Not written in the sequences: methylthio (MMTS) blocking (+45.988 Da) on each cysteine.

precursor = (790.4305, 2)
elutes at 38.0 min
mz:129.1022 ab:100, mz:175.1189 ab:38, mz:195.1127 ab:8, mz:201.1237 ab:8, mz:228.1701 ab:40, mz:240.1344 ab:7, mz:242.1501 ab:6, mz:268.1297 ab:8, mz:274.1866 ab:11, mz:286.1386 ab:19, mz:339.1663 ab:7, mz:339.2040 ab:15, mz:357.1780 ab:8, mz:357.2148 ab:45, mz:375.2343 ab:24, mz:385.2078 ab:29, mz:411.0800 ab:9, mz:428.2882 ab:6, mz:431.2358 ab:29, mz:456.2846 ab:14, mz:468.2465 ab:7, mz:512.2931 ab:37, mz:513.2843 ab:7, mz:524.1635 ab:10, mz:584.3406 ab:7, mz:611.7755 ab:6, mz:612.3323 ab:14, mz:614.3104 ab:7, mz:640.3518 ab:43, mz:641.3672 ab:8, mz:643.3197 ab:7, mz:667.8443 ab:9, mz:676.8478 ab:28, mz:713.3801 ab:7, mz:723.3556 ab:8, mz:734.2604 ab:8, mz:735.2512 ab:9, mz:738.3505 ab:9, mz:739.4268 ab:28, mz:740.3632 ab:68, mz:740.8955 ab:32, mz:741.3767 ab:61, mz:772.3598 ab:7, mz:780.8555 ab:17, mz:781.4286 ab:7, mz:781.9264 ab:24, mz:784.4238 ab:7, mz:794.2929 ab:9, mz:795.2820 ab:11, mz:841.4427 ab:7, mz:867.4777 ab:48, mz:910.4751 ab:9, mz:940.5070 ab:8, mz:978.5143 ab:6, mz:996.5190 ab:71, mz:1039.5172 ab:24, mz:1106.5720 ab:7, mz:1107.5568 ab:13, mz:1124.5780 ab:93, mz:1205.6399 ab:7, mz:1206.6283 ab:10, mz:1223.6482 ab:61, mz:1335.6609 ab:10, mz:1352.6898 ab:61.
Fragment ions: y1 +R = 175.1189; y2 +V = 274.1866; y3 +T = 375.2343; y4 +H = 512.2931; y5 +Q = 640.3518; y6 +V = 739.4268; y7 +Q = 867.4777; y8 +E = 996.5190; y9 +Q = 1124.5780; y10 +V = 1223.6482; y10++ = 612.3323; y11 +E = 1352.6898; y11++ = 676.8478; y12++ +K = 740.8955; b2 +VK = 228.1701; b3 +E = 357.2148; b4 +V = 456.2846; b5 +Q = 584.3406; b6 +E = 713.3801; b7 +Q = 841.4427; b8 +V = 940.5070; y8-H2O = 978.5143; y9-H2O = 1106.5720; y9-NH3 = 1107.5568; y10-NH3 = 1206.6283; y11-NH3 = 1335.6609; y11-H2O++ = 667.8443; b3-H2O = 339.2040; a4 = 428.2882; p-H2O++ = 781.4286; int. TV = 201.1237; int. EVQ-H2O = 339.1663; int. EVQ = 357.1780
Top candidate: VKEVQEQVQHTVR, 99%
Modified residues: none
Share of listed intensity explained: 60%
Backbone bonds with an ion: 12 of 12
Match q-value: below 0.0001
Organism: Saccharomyces cerevisiae

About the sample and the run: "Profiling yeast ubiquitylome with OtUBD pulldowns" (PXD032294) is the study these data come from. The material is from Saccharomyces cerevisiae. The sample: material: whole cell lysate, affinity pulldown eluate; medium: YPD; time: mid-exponential phase. Protease used: trypsin. The instrument in this experiment was Q Exactive.